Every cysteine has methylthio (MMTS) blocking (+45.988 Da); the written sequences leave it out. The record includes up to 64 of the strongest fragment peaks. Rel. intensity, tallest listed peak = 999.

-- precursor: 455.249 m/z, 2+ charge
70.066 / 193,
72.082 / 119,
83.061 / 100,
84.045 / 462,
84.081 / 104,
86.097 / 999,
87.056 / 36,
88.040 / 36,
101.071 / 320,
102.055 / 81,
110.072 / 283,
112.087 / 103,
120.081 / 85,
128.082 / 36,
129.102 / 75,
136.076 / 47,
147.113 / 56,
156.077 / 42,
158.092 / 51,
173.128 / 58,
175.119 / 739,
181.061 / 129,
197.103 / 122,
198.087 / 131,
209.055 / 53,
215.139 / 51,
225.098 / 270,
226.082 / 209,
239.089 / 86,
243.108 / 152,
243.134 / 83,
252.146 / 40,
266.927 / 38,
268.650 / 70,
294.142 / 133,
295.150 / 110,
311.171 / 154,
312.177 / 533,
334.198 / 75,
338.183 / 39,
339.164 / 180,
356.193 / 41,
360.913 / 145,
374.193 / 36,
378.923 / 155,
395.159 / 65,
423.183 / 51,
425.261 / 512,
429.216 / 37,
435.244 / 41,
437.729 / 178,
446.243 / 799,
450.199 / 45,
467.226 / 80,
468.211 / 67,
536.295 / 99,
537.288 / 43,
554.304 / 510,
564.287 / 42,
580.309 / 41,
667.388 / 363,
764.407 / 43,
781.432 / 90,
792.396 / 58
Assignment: QNLEIHR
Assignment confidence: 99%
Theoretical neutral mass: 908.4828 Da
Matched intensity: 73%
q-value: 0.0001
Order not shown by the fragments: none
Explained peaks: 84.045 (immonium E-H2O), 86.097 (immonium L/I), 87.056 (immonium N), 101.071 (a1), 102.055 (immonium E), 110.072 (immonium H), 112.087 (immonium R-NH3), 158.092 (y1-NH3), 175.119 (y1), 215.139 (int LE-CO), 225.098 (b2-H2O), 226.082 (b2-NH3), 243.108 (b2), 243.134 (int LE), 268.650 (y4-H2O++), 295.150 (y2-NH3), 312.177 (y2), 334.198 (y5++), 338.183 (b3-H2O), 339.164 (b3-NH3), 356.193 (b3), 425.261 (y3), 446.243 (p-H2O++), 467.226 (b4-H2O), 468.211 (b4-NH3), 536.295 (y4-H2O), 554.304 (y4), 580.309 (b5-H2O), 667.388 (y5), 764.407 (y6-NH3), 781.432 (y6)

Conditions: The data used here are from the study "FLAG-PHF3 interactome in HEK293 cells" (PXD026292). The sample is from Homo sapiens. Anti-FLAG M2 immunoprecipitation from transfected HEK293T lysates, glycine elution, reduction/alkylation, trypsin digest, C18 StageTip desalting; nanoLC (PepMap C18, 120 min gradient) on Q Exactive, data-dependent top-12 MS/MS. Proteins were subjected to digestion with trypsin. The mass spectrometer used was Q Exactive, with HCD as the fragmentation method.